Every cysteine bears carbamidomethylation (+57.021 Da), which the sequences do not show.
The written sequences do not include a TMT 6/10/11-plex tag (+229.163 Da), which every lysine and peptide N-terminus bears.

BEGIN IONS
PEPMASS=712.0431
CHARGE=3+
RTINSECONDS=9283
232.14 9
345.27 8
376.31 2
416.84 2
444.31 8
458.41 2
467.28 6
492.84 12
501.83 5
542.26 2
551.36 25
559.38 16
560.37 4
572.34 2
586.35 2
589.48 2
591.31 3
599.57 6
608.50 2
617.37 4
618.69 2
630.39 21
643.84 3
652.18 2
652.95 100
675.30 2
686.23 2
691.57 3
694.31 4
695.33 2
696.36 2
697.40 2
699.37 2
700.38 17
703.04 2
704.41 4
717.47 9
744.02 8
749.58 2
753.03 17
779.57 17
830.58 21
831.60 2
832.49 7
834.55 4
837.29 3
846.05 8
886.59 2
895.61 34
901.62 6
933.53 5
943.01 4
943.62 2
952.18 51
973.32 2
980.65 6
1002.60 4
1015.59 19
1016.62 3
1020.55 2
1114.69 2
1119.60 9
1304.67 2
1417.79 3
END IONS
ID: CGGSIQTSVNALSADVLGR (prob. 0.99)
Modifications: only the fixed ones; Chemical formula: C85[13C]4H153N26[15N]O31S; Monoisotopic mass: 2133.1051 Da; Precursor error: +1.1 ppm; Explained intensity: 83%; Protein: T-complex protein 1 subunit eta (CCT7, Q99832); Residues: 326-344; Taxon: Homo sapiens; Neutral mass: 2133.107 Da; Specificity: one end was not made by the enzyme; Residues the ladder does not order: C1-S4
Peak assignments:
y2 232.14
y3 345.27
y4 444.31
b9-H2O++ 551.36
y5 559.38
b4 591.31
b10++ 617.37
y6 630.39
b11++ 652.95
y7-H2O 699.37
y7-NH3 or b12-H2O++ 700.38
b5 704.41
y7 717.47
b13-H2O++ 744.02
b13++ 753.03
b14-H2O++ 779.57
y8 830.58
y8 isotope 831.60
b6 832.49
b15++ 846.05
b16-H2O++ 886.59
b16++ 895.61
y9 901.62
b7 933.53
b17-H2O++ 943.01
b17++ 952.18
b18++ 980.65
b8-H2O 1002.60
y10 1015.59
y10 isotope 1016.62
b8 1020.55
y11 1114.69
b9 1119.60
b11 1304.67
b12 1417.79

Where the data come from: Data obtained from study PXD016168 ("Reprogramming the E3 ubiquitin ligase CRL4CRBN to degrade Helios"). The specimen is from Homo sapiens. Experimental condition: run type: fraction series; strain: Jurkat; material: cells; health: T-cell acute lymphoblastic leukemia cell line; time: 4 hours; tmt channels: vehicle (DMSO) x3, ALV1 1 µM, ALV2 1 µM; fraction: 17. The protease used was trypsin. Instrument used: Orbitrap Fusion Lumos. Fragmentation used: CID. Fragment masses are of low resolution, good to about 0.5 m/z.